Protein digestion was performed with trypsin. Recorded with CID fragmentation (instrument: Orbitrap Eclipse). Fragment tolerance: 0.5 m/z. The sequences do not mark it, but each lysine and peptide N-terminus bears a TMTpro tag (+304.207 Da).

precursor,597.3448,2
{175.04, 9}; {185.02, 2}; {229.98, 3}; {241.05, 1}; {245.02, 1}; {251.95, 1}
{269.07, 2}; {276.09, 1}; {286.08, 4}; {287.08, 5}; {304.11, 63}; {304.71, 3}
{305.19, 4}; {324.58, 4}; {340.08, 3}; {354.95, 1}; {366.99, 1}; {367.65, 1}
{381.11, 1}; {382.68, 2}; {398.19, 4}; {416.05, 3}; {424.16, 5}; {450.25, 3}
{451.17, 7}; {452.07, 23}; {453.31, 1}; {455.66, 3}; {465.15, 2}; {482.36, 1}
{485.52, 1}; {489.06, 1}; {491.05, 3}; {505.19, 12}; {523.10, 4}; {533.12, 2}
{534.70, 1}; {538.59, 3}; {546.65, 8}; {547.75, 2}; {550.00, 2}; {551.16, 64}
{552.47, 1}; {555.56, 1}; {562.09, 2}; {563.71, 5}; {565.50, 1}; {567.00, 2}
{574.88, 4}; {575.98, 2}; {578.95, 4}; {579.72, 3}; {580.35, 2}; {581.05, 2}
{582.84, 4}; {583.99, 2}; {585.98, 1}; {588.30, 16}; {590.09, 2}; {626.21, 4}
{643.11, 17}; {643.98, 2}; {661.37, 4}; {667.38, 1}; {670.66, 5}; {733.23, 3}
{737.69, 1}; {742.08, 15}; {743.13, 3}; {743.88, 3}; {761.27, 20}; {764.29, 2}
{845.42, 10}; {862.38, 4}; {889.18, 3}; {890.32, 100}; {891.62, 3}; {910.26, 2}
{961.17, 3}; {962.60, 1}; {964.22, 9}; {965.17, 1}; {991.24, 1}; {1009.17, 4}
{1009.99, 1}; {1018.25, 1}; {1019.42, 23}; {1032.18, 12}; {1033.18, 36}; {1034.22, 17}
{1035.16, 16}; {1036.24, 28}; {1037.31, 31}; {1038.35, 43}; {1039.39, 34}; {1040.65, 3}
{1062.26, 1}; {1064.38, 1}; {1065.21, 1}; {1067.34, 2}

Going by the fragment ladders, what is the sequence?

The precursor sits at m/z 597.3448 with charge 2+, so the neutral mass is 1192.675 Da.

y fragments, read from the C-terminus, starting with one water and one proton (19.018):
y1 175.04: +156.02 = R
y2 304.11: +129.07 = E
y 643.11: +339.00 = a gap of unknown composition
y 742.08: +98.97 = V
MH+ exceeds the last y ion by 451.60, corresponding to F with the terminal +304.21

With a proton (1.007) as the starting point, the b ladder from the N-terminus reads:
b1 452.07: +451.06 = F with the terminal +304.21
b2 551.16: +99.09 = V
b4 761.27: +210.11 = a mass that would fit L/I + P
b5 890.32: +129.05 = E
b6 1019.42: +129.10 = E
Delta mass, final b ion to full peptide (MH+ minus water): 156.25 = R

Combined: FV<gap 210.11>EER. These steps give only the mass of each gap.

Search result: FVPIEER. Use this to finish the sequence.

Gap 210.11 -> PI (210.137)
The peptide's calculated mass is 1192.678 Da.

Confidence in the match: 99%
Fragment matches: 175.04 [y1], 304.11 [y2], 416.05 [y3-17], 424.16 [a1], 452.07 [b1], 523.10 [a2], 533.12 [b2-18], 551.16 [b2], 588.30 [p-18(2+)], 626.21 [y5-17], 643.11 [y5], 643.98 [y5 M+1], 742.08 [y6], 743.13 [y6 M+1], 761.27 [b4], 862.38 [a5], 890.32 [b5], 1019.42 [b6]